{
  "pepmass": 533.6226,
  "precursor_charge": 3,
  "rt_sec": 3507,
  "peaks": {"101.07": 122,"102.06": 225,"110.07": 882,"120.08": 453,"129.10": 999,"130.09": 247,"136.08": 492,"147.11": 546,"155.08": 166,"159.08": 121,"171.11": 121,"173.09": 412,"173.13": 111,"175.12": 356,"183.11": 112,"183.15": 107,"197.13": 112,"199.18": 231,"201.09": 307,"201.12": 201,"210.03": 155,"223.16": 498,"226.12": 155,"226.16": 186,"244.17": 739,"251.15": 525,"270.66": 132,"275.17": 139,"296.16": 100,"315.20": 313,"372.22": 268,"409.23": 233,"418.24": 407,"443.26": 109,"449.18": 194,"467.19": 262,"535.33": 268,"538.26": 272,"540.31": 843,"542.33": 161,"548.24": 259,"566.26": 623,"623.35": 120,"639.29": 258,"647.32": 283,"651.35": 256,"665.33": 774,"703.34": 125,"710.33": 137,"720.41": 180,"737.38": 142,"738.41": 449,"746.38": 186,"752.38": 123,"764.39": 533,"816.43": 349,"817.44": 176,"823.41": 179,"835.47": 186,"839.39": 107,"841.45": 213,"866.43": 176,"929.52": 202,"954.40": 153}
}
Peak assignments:
147.11: y(1)
315.20: y(3)
372.22: y(4)
443.26: y(5)
540.31: y(6)
270.66: y(6)++
738.41: y(8)
835.47: y(9)
418.24: y(9)++
201.09: b(2)
467.19: b(4)
566.26: b(5)
665.33: b(6)
764.39: b(7)
129.10: y(1)-H2O
130.09: y(1)-NH3
201.12: y(2)-NH3
623.35: y(7)-H2O
720.41: y(8)-H2O
409.23: y(9)-H2O++
449.18: b(4)-H2O
548.24: b(5)-H2O
647.32: b(6)-H2O
746.38: b(7)-H2O
102.06: a(1)
173.09: a(2)
538.26: a(5)
155.08: internal-GP
197.13: internal-VP
226.12: internal-PAG
296.16: internal-PPT
110.07: H immonium
Peptide call: EAEHVVVPPTPAGPAK
Probability: 0.98
Alternative assignments: none
Mods: none; Chemical formula: C72H115N19O22; Error: -0.3 ppm; Intensity explained: 59%; Precursor neutral mass: 1597.846 Da; Peptide ends: one end was not made by the enzyme

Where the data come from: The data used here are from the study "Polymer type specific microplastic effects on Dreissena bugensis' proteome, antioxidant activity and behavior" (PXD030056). The biological material was derived from Dreissena rostriformis bugensis. Proteolytic enzyme: trypsin. The spectra were recorded on Q Exactive HF-X.